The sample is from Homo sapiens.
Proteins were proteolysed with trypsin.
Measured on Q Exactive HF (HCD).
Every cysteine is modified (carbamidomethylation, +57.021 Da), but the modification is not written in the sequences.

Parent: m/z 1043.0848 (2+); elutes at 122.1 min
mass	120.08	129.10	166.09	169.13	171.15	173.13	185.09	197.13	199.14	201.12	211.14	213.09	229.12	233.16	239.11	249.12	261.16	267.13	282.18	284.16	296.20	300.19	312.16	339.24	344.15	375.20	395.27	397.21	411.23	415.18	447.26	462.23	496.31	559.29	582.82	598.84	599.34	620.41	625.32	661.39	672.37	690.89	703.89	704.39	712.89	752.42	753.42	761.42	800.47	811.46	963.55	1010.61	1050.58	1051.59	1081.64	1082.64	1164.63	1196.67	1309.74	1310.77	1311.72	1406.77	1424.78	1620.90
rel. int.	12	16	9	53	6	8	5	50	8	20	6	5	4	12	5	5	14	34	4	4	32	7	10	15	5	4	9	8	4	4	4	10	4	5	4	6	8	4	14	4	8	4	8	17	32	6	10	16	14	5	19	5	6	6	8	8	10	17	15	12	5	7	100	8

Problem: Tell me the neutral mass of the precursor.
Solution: From (m/z − 1.00728) × 2 we get 2084.155 Da.

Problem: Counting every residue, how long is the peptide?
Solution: 19 amino acid residues.

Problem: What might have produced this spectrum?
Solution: LFNSPLKPLADLDPVVVTF
Estimated probability: 0.99

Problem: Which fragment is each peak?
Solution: y1 166.09, y2 267.13, y6 661.39, b2 261.16, b3 375.20, b4 462.23, b5 559.29, b6 672.37, b7 800.47, b9 1010.61, b10 1081.64, b11 1196.67, b11²⁺ 598.84, b12 1309.74, b13 1424.78, b13²⁺ 712.89, b14²⁺ 761.42, b15 1620.90, y2-H2O 249.12, y4-H2O 447.26, b13-H2O 1406.77, b13-H2O²⁺ 703.89, b14-H2O²⁺ 752.42, a2 233.16, internal PV-CO 169.13, internal VV-CO 171.15, internal VT-CO 173.13, internal SP 185.09, internal PV 197.13, internal VV 199.14, internal VT 201.12, internal PL 211.14, internal DP 213.09, internal DL 229.12, internal PLA 282.18, internal PVV 296.20, internal VVT 300.19, internal DPV 312.16, internal PLK 339.24, internal DLD 344.15, internal PVVV 395.27, internal PLAD 397.21, internal DPVV 411.23, internal ADLD 415.18, internal PVVVT 496.31, internal PLKPLA 620.41, internal PLADLD 625.32, imm(F) 120.08, b11²⁺+i 599.34, b10+i 1082.64